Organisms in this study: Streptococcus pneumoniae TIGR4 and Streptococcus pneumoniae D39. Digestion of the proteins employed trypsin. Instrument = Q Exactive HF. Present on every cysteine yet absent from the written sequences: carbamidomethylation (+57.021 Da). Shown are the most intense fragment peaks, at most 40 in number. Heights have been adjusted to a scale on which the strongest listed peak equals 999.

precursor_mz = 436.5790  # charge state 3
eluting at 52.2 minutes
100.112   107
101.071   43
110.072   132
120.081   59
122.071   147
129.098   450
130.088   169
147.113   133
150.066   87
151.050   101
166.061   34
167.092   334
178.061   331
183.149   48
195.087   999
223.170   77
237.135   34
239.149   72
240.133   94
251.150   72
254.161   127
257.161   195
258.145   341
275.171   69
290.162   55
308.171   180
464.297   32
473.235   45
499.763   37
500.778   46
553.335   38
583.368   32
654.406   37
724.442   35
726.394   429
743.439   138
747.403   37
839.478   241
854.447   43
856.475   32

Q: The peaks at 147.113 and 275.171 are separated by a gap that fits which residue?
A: Gap: 128.058 | Match: glutamine (Q) | Residue mass: 128.059

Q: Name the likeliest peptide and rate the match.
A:
1) GHLPRPIFDQK (0.99)

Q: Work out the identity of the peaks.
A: 195.087 (b2+), 726.394 (internal-PRPIFD), 258.145 (y2-NH3+), 167.092 (a2+), 257.161 (y2-H2O+), 308.171 (b3+), 130.088 (y1-NH3+), 147.113 (y1+), 110.072 (immonium H), 254.161 (internal-PR), 251.150 (internal-HL), 275.171 (y2+), 120.081 (immonium F), 290.162 (b3-H2O+), 500.778 (y8++), 473.235 (internal-PIFD), 101.071 (immonium Q), 747.403 (y6+), 464.297 (internal-LPRP)

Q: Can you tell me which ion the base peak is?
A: m/z 195.087, ion b2+, the first 2 residues (GH), charge 1+.

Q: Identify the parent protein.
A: Trigger factor (tig, Q04M73, Streptococcus pneumoniae), residues 47 to 57.

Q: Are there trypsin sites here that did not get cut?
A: Missed cleavages: none.

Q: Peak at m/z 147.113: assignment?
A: m/z 147.113 represents y1+, namely the last residue (K), charge 1+.